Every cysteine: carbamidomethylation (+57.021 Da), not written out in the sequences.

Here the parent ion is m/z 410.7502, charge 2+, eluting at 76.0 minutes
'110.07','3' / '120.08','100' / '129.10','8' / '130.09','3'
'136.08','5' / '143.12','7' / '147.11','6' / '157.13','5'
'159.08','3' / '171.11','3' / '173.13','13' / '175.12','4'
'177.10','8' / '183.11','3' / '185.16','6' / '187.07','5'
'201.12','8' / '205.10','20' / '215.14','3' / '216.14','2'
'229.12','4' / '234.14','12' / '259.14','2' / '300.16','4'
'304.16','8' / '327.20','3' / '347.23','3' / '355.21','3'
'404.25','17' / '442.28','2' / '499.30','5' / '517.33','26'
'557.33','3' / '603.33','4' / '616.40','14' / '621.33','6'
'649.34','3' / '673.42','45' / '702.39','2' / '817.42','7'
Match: FGVIGLSK, probability 0.99
Molecular formula: C39H65N9O10
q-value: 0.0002
What each peak is:
* 120.08 = imm(F)
* 129.10 = y1-H2O
* 130.09 = y1-NH3
* 143.12 = internal IG-CO
* 147.11 = y1
* 171.11 = internal IG
* 173.13 = internal LS-CO
* 177.10 = a2
* 183.11 = internal LS-H2O
* 201.12 = internal LS
* 205.10 = b2
* 216.14 = y2-H2O
* 234.14 = y2
* 304.16 = b3
* 327.20 = internal GVIG
* 347.23 = y3
* 404.25 = y4
* 517.33 = y5
* 616.40 = y6
* 673.42 = y7
Likely co-fragmented peptide: LDALDVTFHAK, charge 3, m/z 410.56; its peaks: b2 229.12, b3 300.16, y3 355.21, y5 603.33, y6 702.39, y7 817.42

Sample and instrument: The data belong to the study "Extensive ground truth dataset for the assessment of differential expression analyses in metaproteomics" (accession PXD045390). The protein sample was treated with trypsin for digestion. MS2 spectra: HCD, acquired on Orbitrap Exploris 480.